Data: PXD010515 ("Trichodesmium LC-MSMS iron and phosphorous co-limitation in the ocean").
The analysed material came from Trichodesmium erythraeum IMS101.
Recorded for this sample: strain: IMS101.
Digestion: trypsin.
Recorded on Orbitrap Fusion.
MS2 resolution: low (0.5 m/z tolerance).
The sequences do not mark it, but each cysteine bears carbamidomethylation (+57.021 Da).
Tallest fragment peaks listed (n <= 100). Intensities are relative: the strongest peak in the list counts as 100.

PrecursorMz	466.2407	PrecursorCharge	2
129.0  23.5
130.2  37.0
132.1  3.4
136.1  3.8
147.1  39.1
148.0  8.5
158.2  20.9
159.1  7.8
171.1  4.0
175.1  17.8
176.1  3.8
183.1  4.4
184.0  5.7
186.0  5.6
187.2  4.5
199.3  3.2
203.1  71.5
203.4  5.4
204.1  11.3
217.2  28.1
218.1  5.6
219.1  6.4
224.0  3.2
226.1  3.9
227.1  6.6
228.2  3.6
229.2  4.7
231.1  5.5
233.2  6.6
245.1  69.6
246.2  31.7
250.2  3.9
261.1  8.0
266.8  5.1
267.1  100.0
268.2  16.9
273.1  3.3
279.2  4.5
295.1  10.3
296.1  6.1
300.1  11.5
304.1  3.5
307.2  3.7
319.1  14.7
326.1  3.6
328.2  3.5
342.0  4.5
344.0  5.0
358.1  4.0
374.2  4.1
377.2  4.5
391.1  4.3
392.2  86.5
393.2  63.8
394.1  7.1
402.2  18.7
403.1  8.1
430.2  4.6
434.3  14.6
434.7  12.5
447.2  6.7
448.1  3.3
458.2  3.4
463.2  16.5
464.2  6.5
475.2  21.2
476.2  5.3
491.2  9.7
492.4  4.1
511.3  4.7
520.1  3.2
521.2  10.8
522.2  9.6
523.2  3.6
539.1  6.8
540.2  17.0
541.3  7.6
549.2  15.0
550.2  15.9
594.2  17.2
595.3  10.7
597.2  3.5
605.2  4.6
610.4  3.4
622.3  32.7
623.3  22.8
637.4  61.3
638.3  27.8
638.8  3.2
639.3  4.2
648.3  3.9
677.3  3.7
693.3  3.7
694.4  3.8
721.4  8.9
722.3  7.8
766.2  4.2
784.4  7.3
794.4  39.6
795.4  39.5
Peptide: M[Oxidation]FPFFVK, 99%
Modified residues: oxidation on M1; Chemical formula: C48H66N8O9S; Calculated mass: 930.4673 Da; Precursor error: -0.5 ppm; Bond coverage: 6 of 6; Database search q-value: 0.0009; Species: Trichodesmium erythraeum; Precursor neutral mass: 930.467 Da
Annotation:
129.0  y1-H2O+
147.1  y1+
229.2  y2-NH3+
246.2  y2+
267.1  a2+
295.1  b2+
319.1  y5++
392.2  b3+
521.2  b4-H2O+
539.1  b4+
540.2  y4+
541.3  y4+ iso1
637.4  y5+
638.3  y5+ iso1
784.4  y6+